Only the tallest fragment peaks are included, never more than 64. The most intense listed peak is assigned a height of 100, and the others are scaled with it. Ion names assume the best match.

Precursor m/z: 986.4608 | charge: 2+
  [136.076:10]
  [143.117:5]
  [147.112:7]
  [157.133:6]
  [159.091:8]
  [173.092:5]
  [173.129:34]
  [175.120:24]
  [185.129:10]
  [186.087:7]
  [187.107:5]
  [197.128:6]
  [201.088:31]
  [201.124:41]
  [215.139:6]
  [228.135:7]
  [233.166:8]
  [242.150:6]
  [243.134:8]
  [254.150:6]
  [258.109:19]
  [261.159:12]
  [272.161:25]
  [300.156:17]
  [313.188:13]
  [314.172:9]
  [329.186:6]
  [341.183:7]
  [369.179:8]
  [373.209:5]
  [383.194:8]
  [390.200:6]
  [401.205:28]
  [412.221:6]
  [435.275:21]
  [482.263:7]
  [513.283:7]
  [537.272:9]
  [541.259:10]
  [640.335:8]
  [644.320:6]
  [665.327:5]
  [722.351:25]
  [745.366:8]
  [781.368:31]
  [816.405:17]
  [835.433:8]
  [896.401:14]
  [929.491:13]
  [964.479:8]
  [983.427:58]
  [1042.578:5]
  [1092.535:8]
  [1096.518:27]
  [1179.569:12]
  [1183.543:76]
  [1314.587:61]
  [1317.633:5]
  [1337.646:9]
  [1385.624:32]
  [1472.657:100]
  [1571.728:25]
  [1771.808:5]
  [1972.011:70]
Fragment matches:
mz,ion
175.120,y1 +R
435.275,y3 +FL
781.368,y6 +C(+57.02)AD
896.401,y7 +D
983.427,y8 +S
1096.518,y9 +I
1183.543,y10 +S
1314.587,y11 +M
1385.624,y12 +A
1472.657,y13 +S
1571.728,y14 +V
1771.808,y16 +AE
201.124,b2 +SI
272.161,b3 +A
401.205,b4 +E
254.150,b3-H2O
383.194,b4-H2O
482.263,b5-H2O
640.335,b7-H2O
173.129,a2
373.209,a4
157.133,int(IA-CO)
173.092,int(AE-CO)
185.129,int(IA)
187.107,int(VS)
201.088,int(AE)
233.166,int(FL-CO)
261.159,int(FL)
300.156,int(AEV)
314.172,int(IAE)
Top hit: SIAEVSAMSISDC(+57.02)ADFLR
Confidence in the match: 99%
Calculated mass: 1970.9078 Da
Explained intensity: 67%
Bond coverage: 13 of 17
Protein: UvrABC system protein A (uvrA4, A0ABY3Z8P0)
Order taken from the database: S1-I2, C13-D15, F16-L17

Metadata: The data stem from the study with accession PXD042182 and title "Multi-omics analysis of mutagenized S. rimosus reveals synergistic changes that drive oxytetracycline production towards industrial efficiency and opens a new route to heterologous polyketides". In terms of species, the sample is from Streptomyces rimosus subsp. rimosus. Sample conditions: material: cells. Digested with trypsin. Spectra were acquired on Q Exactive HF. Processing: isotope clusters collapsed and converted to charge 1; other peaks left as measured.